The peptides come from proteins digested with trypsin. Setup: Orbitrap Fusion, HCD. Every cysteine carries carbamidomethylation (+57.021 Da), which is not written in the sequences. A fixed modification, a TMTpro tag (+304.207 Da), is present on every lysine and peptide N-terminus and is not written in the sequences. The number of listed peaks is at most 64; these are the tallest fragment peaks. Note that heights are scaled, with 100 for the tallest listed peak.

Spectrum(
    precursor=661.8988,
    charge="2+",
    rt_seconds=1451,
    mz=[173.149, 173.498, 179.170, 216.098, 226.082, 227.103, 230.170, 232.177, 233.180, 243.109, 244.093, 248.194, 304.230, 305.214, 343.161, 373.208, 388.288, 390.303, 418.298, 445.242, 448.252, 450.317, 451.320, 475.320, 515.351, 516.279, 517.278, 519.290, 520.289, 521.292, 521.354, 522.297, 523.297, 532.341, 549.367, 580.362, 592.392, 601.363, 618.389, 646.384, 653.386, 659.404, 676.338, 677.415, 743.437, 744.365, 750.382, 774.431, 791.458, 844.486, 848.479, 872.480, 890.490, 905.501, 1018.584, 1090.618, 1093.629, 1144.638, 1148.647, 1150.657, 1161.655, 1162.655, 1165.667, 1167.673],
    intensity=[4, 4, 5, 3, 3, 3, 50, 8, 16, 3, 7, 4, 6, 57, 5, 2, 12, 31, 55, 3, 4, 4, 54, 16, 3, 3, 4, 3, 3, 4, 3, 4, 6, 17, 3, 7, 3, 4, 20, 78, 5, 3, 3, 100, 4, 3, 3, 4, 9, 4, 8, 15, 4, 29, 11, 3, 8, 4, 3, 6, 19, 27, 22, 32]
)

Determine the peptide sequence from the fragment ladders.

The precursor m/z of 661.8988 at charge 2+ translates to a neutral mass of 1321.783 Da.

y series, read from the C-terminus, beginning at water plus a proton (19.018):
y1 451.320: +432.302 = K(+304.21)
y2 580.362: +129.042 = E
y3 677.415: +97.053 = P
y4 791.458: +114.043 = N
y5 848.479: +57.021 = G
y6 905.501: +57.022 = G
Taking the last y ion from MH+ leaves 417.29 = L/I with the terminal +304.21

For the b series, read from the N-terminus and start from a proton (1.007):
b1 418.298: +417.291 = L/I with the terminal +304.21
b2 475.320: +57.022 = G
b3 532.341: +57.021 = G
b4 646.384: +114.043 = N
b5 743.437: +97.053 = P
b6 872.480: +129.043 = E
The whole peptide (MH+ - H2O) lies 432.30 above the last b ion, matching K(+304.21)

Matched peptide: LGGNPEK. Calculated mass: 1321.785 Da. Note that the steps do not separate L from I.

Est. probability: 99%
Labelled peaks: 677.415 = y3+, 646.384 = b4+, 305.214 = whole tag, 418.298 = b1+, 451.320 = y1+, 390.303 = a1+, 905.501 = y6+, 618.389 = a4+, 532.341 = b3+, 475.320 = b2+, 872.480 = b6+, 791.458 = y4+, 848.479 = y5+, 580.362 = y2+, 653.386 = p-NH3++, 844.486 = a6+, 774.431 = y4-NH3+, 743.437 = b5+, 659.404 = y3-H2O+, 227.103 = internal PE